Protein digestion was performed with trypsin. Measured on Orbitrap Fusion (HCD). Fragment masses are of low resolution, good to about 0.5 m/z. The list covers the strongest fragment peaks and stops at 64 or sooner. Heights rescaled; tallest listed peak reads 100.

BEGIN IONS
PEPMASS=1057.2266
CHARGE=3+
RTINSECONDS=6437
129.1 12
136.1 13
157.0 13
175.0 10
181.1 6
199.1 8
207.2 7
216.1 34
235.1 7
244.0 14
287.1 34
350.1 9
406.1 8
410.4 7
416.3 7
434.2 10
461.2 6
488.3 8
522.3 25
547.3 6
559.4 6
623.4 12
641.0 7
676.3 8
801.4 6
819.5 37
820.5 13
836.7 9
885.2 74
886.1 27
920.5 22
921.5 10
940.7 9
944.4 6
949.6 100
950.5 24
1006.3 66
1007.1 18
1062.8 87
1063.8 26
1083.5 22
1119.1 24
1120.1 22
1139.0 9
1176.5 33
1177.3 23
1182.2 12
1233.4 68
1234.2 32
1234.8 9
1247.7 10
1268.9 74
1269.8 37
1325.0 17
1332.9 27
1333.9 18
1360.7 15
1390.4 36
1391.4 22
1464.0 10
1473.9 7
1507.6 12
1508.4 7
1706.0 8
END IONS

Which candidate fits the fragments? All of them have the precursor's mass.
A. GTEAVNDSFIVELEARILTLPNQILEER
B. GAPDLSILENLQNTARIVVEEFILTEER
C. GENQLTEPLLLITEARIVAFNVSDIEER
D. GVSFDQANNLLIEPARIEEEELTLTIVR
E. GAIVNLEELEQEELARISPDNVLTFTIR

Answer: D

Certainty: very high, 99%
Ions assigned: 175.0 = y1 | 944.4 = y8 | 836.7 = y14^2+ | 885.2 = y15^2+ | 949.6 = y16^2+ | 1006.3 = y17^2+ | 1062.8 = y18^2+ | 1119.1 = y19^2+ | 1176.5 = y20^2+ | 1233.4 = y21^2+ | 1268.9 = y22^2+ | 1390.4 = y24^2+ | 1464.0 = y25^2+ | 1507.6 = y26^2+ | 157.0 = b2 | 244.0 = b3 | 819.5 = b8 | 410.4 = b8^2+ | 1234.8 = b22^2+ | 940.7 = y16-H2O^2+ | 129.1 = a2 | 216.1 = a3 | 1332.9 = y23^2+ or b24-H2O^2+ | 820.5 = b8 isotope